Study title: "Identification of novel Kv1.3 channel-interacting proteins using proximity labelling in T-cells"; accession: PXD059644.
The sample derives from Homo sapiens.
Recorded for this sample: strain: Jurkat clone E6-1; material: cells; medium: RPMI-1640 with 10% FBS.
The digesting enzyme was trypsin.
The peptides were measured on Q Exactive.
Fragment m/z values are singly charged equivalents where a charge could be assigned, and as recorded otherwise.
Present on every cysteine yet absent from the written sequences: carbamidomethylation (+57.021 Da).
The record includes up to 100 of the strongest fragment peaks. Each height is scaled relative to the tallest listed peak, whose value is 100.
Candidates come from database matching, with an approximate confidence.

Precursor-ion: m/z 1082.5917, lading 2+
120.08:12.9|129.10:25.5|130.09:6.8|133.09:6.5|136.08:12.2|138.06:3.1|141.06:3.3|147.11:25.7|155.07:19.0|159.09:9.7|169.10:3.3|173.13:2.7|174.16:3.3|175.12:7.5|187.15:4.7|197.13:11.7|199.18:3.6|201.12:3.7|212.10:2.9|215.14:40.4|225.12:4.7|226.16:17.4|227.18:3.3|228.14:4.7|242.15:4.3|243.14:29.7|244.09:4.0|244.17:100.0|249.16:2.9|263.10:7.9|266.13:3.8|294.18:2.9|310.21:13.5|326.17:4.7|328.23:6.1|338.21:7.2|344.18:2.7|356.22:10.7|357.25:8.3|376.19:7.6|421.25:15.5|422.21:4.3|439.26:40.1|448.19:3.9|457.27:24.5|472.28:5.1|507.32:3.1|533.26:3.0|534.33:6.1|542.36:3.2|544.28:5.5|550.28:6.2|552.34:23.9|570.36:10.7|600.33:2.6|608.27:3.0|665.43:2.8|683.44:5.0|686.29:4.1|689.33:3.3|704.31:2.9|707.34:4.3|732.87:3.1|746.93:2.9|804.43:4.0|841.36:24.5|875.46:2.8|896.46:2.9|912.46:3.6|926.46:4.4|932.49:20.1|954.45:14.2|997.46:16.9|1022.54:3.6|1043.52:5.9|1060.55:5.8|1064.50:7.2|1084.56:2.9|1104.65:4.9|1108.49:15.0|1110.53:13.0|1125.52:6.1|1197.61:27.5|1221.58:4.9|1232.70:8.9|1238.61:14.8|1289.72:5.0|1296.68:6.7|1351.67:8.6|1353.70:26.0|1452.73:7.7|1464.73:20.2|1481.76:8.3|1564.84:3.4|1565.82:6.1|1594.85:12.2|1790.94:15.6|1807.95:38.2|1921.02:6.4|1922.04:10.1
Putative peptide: EILTLLQGVHQGAGFQDIPK
Match confidence: 0.99
Modifications: none
Chemical formula: C98H158N26O29
Calculated monoisotopic mass: 2163.1688 Da
Precursor mass error: +0.0 ppm
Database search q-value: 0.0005
Measured neutral mass: 2163.169 Da
Residues the ladder does not order: E1-I2, G14-F15
Fragment ions:
| m/z | ion |
|---|---|
| 244.17 | y2+ |
| 215.14 | a2+ |
| 439.26 | b4-H2O+ |
| 1807.95 | b17+ |
| 243.14 | b2+ |
| 1197.61 | y11+ |
| 1353.70 | y13+ |
| 147.11 | y1+ |
| 129.10 | y1-H2O+ |
| 457.27 | b4+ |
| 552.34 | b5-H2O+ |
| 1464.73 | y14-NH3+ |
| 932.49 | y9+ |
| 226.16 | y2-H2O+ |
| 1790.94 | b17-NH3+ |
| 120.08 | Imm-F |
| 1594.85 | y15+ |
| 570.36 | b5+ |
| 356.22 | b3+ |
| 1922.04 | y18+ |
| 1232.70 | b11+ |
| 357.25 | y3+ |
| 1481.76 | y14+ |
| 338.21 | b3-H2O+ |
| 130.09 | y1-NH3+ |
| 1296.68 | y12+ |
| 1921.02 | b18+ |
| 328.23 | a3+ |
| 1043.52 | y10-NH3+ |
| 1060.55 | y10+ |
| 472.28 | y4+ |
| 1289.72 | b12+ |
| 683.44 | b6+ |
| 1104.65 | b10+ |
| 225.12 | b2-H2O+ |
| 326.17 | int(DIP) |
| 242.15 | int(LQ) |
| 244.09 | int(QD) |
| 804.43 | y7+ |
| 448.19 | int(GFQD) |
| 266.13 | int(HQ) |
| 199.18 | int(IL-CO) |
| 1564.84 | b15+ |
| 227.18 | int(IL) |
| 542.36 | a5+ |
| 732.87 | y14-NH3++ |
| 875.46 | y8+ |
| 665.43 | b6-H2O+ |
| 600.33 | y5+ |